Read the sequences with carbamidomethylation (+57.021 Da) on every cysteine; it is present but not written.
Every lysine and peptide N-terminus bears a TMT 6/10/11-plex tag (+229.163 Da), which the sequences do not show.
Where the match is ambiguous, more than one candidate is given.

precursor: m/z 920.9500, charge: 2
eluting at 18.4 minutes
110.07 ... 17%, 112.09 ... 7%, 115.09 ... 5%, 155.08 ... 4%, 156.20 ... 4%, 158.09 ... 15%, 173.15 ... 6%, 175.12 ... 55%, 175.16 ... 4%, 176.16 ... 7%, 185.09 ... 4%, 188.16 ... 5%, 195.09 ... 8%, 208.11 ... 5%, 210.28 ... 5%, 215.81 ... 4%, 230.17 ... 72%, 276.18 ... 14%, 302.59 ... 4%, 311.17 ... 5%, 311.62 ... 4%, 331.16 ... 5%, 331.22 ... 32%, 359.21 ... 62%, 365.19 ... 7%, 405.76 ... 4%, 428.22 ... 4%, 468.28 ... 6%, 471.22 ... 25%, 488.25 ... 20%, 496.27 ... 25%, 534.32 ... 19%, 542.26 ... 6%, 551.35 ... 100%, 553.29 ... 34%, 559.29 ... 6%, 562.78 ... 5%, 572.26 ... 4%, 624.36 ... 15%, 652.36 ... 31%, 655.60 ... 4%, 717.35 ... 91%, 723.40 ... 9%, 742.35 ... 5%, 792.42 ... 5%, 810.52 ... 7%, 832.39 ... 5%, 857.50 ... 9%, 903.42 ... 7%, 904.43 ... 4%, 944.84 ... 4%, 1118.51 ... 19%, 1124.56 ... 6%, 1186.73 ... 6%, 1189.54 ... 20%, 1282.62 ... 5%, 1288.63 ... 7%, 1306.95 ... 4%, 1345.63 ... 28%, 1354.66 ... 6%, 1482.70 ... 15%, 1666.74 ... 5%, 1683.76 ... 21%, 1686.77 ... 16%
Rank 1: EHGVASQADSAAPSER (highly likely)
Mods: only the fixed ones
Chemical formula: C72[13C]4H122N23[15N]O29
Monoisotopic mass: 1839.8914 Da
Precursor mass error: -3.2 ppm
Intensity explained: 67%
Backbone bonds with an ion: 11 of 15
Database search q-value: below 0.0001
Source protein: DnaJ homolog subfamily C member 2 (Dnajc2, P54103)
Position in protein: 528-543
Protein's organism: Mus musculus
Neutral mass: 1839.885 Da
Order taken from the database: S6-Q7, S10-A11, P13-E15
Ion assignments:
| m/z | ion |
|---|---|
| 175.12 | y1 |
| 488.25 | y4 |
| 559.29 | y5 |
| 717.35 | y7 |
| 832.39 | y8 |
| 903.42 | y9 |
| 1118.51 | y11 |
| 1189.54 | y12 |
| 1288.63 | y13 |
| 1345.63 | y14 |
| 1482.70 | y15 |
| 359.21 | b1 |
| 496.27 | b2 |
| 553.29 | b3 |
| 652.36 | b4 |
| 723.40 | b5 |
| 1124.56 | b9 |
| 562.78 | b9^2 |
| 1282.62 | b11 |
| 158.09 | y1-NH3 |
| 471.22 | y4-NH3 |
| 542.26 | y5-NH3 |
| 792.42 | b6-H2O |
| 331.22 | a1 |
| 468.28 | a2 |
| 185.09 | internal PS |
| 195.09 | internal HG |
| 365.19 | internal HGVA |
| 110.07 | imm. H |
| 112.09 | imm. R-NH3 |
| 230.17 | tag ion |

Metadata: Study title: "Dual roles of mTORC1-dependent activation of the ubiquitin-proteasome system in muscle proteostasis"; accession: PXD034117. Origin (species): Mus musculus. Sample details: material: skeletal muscle. The digest was prepared with trypsin. Instrument of acquisition: Q Exactive HF.